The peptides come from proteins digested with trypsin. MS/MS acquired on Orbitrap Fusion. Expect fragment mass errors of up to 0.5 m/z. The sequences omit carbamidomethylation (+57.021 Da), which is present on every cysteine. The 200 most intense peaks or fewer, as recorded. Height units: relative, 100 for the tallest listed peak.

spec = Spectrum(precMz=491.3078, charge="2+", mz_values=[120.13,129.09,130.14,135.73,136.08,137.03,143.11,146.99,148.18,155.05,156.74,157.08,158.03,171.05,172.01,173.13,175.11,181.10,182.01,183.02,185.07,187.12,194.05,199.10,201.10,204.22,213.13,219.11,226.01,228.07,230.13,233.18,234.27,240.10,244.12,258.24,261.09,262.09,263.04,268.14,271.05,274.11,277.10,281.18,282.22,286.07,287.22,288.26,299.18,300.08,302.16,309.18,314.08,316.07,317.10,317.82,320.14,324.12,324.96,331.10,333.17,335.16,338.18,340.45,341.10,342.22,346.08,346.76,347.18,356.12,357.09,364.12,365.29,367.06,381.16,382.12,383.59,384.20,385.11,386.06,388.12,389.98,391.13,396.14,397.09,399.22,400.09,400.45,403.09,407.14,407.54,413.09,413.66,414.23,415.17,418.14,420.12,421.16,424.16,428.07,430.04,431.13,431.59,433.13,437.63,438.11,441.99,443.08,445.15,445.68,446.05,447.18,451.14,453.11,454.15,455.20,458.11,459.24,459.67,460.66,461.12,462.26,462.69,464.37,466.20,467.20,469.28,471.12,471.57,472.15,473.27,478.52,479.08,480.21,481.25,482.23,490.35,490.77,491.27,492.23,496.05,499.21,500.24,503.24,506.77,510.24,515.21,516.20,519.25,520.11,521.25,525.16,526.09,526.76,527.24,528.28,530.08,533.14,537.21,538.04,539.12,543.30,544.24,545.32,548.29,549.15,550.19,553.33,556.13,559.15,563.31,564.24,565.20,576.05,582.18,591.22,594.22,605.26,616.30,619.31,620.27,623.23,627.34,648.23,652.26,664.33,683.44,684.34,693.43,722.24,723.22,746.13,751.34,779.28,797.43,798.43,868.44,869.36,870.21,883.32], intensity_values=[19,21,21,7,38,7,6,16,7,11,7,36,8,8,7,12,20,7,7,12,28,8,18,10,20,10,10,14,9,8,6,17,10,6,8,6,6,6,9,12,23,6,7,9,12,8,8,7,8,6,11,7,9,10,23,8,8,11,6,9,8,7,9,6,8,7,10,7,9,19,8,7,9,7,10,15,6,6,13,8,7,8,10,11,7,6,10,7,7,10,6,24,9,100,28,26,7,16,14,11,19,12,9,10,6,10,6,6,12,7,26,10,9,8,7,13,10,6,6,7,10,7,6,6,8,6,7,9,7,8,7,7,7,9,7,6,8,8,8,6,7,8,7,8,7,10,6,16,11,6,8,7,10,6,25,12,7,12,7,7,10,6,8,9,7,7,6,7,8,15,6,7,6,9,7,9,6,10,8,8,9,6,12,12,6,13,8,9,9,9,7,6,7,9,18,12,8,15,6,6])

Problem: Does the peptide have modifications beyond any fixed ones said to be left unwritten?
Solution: No, nothing to report.

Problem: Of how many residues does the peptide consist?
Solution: Its length is 10 residues.

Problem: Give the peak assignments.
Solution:
y4: 414.23
a2: 157.08
b2: 185.07
y4 isotope: 415.17
y5: 527.24
y3: 317.10
a3: 271.05
b4: 356.12
y8: 797.43
y1: 146.99
b5: 455.20
y8 isotope: 798.43
y9: 868.44
y7: 683.44

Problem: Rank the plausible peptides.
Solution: LANGVLPGIK (confidence 0.98)